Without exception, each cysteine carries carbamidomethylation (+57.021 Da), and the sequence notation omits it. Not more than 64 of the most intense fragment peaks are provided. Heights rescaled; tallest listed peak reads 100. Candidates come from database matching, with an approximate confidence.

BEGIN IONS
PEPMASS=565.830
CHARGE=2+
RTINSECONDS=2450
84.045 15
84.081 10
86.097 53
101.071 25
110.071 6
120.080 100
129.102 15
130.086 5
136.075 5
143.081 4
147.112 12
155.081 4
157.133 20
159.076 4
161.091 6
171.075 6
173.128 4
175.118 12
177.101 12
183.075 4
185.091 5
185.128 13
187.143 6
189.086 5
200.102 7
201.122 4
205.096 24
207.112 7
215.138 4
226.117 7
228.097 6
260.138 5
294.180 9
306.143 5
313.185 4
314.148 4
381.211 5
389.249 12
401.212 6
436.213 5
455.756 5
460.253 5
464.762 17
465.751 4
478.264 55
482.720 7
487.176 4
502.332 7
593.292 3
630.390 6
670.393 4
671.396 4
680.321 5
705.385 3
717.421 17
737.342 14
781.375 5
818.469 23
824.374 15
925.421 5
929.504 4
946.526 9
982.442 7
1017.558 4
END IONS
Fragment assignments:
y1 +R 175.118
y3 +TI 389.249
y4 +I 502.332
y5 +Q 630.390
y6 +S 717.421
y7 +T 818.469
y8 +Q 946.526
y9 +A 1017.558
b2 +LA 185.128
b3 +Q 313.185
y8-NH3 929.504
y8-H2O(2+) 464.762
a2 157.133
imm(Q-NH3) 84.045
imm(L/I) 86.097
imm(Q) 101.071
Best match: LAQTSQITIR (prob. 0.99)
Calculated monoisotopic mass: 1129.6455 Da
Bond coverage: 8 of 9
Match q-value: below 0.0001
Source protein: Diacylglycerol kinase (DGKA, A0A671YK00)
Protein positions: 666-675
Order not fixed by the main ion series: T8-I9
Probably co-isolated: FGTSGSDPSFK (2+), giving y1 147.112, b2 205.096, y2 294.180, b3 306.143, y3 381.211, y4 478.264, y5 593.292, y6 680.321, y7 737.342, y8 824.374, y9 925.421, y10 982.442

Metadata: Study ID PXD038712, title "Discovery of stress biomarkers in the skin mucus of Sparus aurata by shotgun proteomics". This one is from Sparus aurata. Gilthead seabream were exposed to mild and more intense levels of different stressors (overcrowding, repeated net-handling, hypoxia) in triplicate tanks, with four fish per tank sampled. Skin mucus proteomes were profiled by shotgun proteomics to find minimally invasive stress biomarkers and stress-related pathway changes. Recorded for this sample: material: skin mucus; treatment: hypoxia. The proteins underwent trypsin digestion. What were the spectra measured on? Q Exactive.